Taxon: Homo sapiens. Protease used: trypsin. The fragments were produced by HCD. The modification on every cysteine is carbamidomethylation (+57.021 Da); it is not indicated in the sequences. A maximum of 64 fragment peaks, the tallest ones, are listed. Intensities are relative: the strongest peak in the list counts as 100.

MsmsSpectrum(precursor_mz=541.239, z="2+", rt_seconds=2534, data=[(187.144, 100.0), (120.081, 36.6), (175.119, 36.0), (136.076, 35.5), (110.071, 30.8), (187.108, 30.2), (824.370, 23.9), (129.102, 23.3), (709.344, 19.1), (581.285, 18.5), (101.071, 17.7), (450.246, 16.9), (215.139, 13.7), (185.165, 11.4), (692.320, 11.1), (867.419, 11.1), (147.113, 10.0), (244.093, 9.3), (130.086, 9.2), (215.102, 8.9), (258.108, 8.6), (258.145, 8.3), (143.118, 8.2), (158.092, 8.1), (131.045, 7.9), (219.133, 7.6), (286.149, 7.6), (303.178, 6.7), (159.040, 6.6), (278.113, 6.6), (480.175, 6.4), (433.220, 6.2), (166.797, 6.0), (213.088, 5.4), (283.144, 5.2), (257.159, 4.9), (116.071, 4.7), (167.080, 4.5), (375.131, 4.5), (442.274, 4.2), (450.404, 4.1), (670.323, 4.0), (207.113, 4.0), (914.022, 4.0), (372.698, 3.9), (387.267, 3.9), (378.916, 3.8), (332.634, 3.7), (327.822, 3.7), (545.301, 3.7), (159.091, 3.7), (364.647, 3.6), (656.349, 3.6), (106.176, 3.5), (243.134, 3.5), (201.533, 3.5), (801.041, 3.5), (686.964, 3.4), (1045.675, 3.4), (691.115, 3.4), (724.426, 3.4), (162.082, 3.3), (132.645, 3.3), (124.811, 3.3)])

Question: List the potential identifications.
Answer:
#1 (carb)-DVDQMFQR (prob. 99%)

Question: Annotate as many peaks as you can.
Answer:
mz,ion
101.071,imm. Q
120.081,imm. F
131.045,a1
158.092,y1-NH3
159.040,b1
175.119,y1
258.108,b2
286.149,y2-NH3
303.178,y2
375.131,internal-DQM
433.220,y3-NH3
450.246,y3
581.285,y4
692.320,y5-NH3
709.344,y5
824.370,y6

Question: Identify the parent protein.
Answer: Guanylate-binding protein 2 (GBP2, P32456), residues 373 to 380.

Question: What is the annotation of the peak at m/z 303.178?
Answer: At m/z 303.178: y2, corresponding to the last 2 residues (QR), charge 1+.

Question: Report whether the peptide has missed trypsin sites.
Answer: Zero.